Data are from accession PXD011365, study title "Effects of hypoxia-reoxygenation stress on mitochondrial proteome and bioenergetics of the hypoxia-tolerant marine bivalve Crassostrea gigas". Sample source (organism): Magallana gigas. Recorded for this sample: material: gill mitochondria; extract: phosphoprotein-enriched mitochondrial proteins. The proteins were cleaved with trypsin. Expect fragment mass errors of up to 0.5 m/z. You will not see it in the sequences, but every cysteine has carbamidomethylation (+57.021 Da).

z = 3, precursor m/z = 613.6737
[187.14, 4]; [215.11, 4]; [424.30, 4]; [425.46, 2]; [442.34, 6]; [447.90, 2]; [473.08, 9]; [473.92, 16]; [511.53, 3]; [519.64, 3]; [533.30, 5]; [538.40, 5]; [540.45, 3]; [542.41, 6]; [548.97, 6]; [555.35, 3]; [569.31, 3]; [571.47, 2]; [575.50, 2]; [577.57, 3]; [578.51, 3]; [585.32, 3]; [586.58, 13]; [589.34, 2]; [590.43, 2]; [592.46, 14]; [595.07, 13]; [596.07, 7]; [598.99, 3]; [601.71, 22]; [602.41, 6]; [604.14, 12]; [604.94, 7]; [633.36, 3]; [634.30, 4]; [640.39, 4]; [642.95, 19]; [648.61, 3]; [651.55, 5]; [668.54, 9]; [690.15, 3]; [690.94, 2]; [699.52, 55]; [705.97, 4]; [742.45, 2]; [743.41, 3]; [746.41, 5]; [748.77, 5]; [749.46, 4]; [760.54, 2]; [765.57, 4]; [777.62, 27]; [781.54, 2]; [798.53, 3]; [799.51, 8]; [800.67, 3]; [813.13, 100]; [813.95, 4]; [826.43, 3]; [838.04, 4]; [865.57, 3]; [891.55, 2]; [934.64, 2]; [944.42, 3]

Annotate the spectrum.
548.97 y10 2+
592.46 y11 2+
642.95 y12 2+
699.52 y13 2+
777.62 y15 2+
813.13 y16 2+
215.11 b2
442.34 b5
555.35 b6
743.41 b8
473.08 b10 2+
424.30 b5-H2O
187.14 a2

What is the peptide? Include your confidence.
TLAGVITSTTNHVIAANR (near certain, 99%)

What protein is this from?
G-protein coupled receptors family 3 profile domain-containing protein (A0A8W8K829), residues 117 to 134.

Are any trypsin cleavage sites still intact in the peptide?
Zero.